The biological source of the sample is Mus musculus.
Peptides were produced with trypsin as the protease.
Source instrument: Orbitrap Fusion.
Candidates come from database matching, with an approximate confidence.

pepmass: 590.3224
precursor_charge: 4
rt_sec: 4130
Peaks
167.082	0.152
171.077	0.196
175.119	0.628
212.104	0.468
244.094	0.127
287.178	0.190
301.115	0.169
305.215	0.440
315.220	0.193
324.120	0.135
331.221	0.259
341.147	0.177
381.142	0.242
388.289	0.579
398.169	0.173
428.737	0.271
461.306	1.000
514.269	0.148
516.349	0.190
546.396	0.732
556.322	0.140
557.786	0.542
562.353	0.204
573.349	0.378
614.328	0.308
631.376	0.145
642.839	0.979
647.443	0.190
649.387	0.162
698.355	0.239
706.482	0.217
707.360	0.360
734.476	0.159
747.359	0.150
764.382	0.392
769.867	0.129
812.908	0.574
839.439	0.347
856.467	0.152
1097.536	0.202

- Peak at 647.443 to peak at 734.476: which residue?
  Observed difference: 87.033. Matching residue: serine (S). Residue mass: 87.032.

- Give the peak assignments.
  175.119 -> y1 +R; 331.221 -> y2 +R; 573.349 -> y4 +LE; 287.178 -> y4 2+; 856.467 -> y7 +PAD; 428.737 -> y7 2+; 514.269 -> y9 2+ +GN; 557.786 -> y10 2+ +S; 614.328 -> y11 2+ +L; 642.839 -> y12 2+ +G; 707.360 -> y13 2+ +E; 764.382 -> y14 2+ +N; 812.908 -> y15 2+ +P; 546.396 -> b2 +LK[TMTpro]; 647.443 -> b3 +T; 734.476 -> b4 +S; 556.322 -> y4-NH3; 839.439 -> y7-NH3; 1097.536 -> y10-NH3; 698.355 -> y13-H2O 2+; 315.220 -> b3-H2O 2+; 706.482 -> a4; 212.104 -> internal-PN; 244.094 -> internal-NE; 301.115 -> internal-NEG; 341.147 -> internal-PNE; 398.169 -> internal-PNEG; 305.215 -> intact tag

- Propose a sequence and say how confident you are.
  LK[TMTpro]TSPNEGLSGNPADLERR
Probability correct: 99%

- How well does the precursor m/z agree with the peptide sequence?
  With a calculated m/z of 590.3229, the error comes to -0.8 ppm.